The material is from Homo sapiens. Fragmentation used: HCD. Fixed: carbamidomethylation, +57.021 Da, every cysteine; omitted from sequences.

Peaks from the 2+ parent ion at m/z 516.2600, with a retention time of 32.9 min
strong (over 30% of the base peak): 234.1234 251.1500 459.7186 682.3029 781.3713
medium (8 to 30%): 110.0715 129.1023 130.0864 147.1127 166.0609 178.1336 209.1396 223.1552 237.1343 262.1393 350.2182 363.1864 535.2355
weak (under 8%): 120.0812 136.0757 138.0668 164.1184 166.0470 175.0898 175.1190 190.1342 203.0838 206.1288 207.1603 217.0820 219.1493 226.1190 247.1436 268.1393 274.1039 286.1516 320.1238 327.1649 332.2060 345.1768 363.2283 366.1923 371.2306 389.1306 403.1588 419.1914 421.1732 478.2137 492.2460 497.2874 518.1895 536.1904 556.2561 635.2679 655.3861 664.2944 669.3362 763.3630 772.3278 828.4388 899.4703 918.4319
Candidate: LHVFGDTDK, confident, 99%
PTMs: none | Elemental formula: C46H70N12O15 | Calculated monoisotopic mass: 1030.5084 Da | Precursor mass error: -2.8 ppm | Explained intensity: 79% | Protein: Esterase OVCA2 (OVCA2, Q8WZ82) | Neutral mass: 1030.505 Da | Order not shown by the fragments: none
Fragment ions: 110.07 Imm-H; 120.08 Imm-F; 129.10 y1-H2O; 130.09 y1-NH3; 147.11 y1; 209.14 int(HV-CO); 217.08 int(DT); 219.15 int(VF-CO); 223.16 a2; 237.13 int(HV); 247.14 int(VF); 251.15 b2; 262.14 y2; 274.10 int(GDT); 320.12 int(FGD); 332.21 b3-H2O; 345.18 y3-H2O; 350.22 b3; 363.19 y3; 389.13 int(GDTD); 419.19 int(VFGD); 421.17 int(FGDT); 459.72 y8++; 478.21 y4; 497.29 b4; 535.24 y5; 664.29 y6-H2O; 669.34 b6; 682.30 y6; 763.36 y7-H2O; 781.37 y7; 918.43 y8